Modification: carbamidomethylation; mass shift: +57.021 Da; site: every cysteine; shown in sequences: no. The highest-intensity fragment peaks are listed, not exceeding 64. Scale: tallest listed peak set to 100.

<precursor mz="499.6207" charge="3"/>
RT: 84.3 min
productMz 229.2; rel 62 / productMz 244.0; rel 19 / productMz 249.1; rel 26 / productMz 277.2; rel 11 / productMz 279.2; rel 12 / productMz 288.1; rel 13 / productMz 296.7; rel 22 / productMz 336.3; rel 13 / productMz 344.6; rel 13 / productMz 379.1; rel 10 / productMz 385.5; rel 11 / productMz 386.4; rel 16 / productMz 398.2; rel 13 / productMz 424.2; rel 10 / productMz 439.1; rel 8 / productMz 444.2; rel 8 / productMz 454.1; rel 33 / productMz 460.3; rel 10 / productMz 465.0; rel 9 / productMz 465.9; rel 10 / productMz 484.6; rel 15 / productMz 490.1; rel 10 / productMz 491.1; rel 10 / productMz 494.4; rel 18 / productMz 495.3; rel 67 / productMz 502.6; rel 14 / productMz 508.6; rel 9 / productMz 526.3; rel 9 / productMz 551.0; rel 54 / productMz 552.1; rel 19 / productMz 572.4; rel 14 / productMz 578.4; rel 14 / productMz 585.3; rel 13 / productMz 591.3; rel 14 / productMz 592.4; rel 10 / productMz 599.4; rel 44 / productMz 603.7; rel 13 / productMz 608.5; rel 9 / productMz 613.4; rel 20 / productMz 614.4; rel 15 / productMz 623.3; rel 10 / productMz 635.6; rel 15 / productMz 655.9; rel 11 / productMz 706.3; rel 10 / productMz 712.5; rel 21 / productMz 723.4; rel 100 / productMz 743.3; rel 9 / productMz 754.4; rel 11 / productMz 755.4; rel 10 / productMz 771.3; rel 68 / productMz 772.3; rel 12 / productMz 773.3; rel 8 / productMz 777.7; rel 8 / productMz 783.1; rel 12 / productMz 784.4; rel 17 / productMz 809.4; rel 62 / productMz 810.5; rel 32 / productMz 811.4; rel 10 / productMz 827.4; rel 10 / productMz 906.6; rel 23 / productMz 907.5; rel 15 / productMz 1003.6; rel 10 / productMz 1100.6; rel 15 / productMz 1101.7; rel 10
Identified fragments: 229.2 -> b2, 809.4 -> y7, 551.0 -> y10++, 599.4 -> y11++, 454.1 -> y8++, 810.5 -> y7 iso1, 906.6 -> y8, 712.5 -> y6, 613.4 -> y5, 1100.6 -> y10, 907.5 -> y8 iso1, 591.3 -> b6, 502.6 -> y9++, 1003.6 -> y9, 1101.7 -> y10 iso1
Match: EVAPPPPPVEVPIR (near certain)
PTMs: none
Chemical formula: C70H113N17O19
Matched intensity: 35%
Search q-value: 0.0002
Measured neutral mass: 1495.840 Da
Cleavage: one end was not made by the enzyme
Stretches of unproven order: E1-V2, E10-R14

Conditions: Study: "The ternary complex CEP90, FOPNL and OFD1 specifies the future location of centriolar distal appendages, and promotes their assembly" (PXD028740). In terms of species, the sample is from Homo sapiens. Experimental condition: strain: HEK293 Flp-In T-REx; material: centrosome-nucleus complexes; extract: streptavidin pull-down (BioID). The protease here was trypsin. MS instrument: Orbitrap Fusion | fragmentation: CID. Low-resolution MS/MS; allow 0.5 m/z on fragment masses.